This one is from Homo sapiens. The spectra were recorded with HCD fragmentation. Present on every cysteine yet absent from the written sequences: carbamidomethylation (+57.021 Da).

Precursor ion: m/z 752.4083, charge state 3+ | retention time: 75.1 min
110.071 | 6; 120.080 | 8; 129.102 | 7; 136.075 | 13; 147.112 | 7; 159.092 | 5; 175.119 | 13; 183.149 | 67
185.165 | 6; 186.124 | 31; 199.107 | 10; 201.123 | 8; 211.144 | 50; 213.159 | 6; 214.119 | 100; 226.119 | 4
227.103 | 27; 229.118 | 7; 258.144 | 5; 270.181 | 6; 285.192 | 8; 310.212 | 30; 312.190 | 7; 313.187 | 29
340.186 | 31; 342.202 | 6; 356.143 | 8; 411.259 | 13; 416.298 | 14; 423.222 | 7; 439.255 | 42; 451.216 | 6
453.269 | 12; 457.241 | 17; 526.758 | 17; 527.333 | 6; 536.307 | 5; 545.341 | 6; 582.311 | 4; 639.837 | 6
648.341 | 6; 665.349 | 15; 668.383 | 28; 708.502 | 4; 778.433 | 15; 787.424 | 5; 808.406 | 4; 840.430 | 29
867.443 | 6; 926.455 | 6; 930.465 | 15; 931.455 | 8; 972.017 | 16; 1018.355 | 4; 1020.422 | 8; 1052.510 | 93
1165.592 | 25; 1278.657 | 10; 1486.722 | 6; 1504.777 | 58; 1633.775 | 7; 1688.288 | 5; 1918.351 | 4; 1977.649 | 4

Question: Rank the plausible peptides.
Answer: (carb)-GIVPIVEPEILPDGDHDLKR
Confidence: 0.99

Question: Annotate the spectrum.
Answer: 214.119 b2, 1052.510 y9, 183.149 int PI-CO, 1504.777 y13, 211.144 int PI, 439.255 int PIVE, 186.124 a2, 340.186 int PEI, 310.212 int IVP, 313.187 b3, 840.430 y7, 668.383 y5, 227.103 int EP, 1165.592 y10, 526.758 y9^2+, 972.017 y17^2+, 665.349 int PIVEPE, 416.298 y3, 175.119 y1, 453.269 int PEIL, 199.107 int EP-CO, 356.143 int EPE, 285.192 a3, 201.123 int VE-CO, 229.118 int VE, 648.341 y17^3+, 185.165 int IV-CO, 110.071 imm. H, 342.202 int IVE, 213.159 int IV, 639.837 y11^2+, 536.307 int PIVEP, 808.406 y14-H2O^2+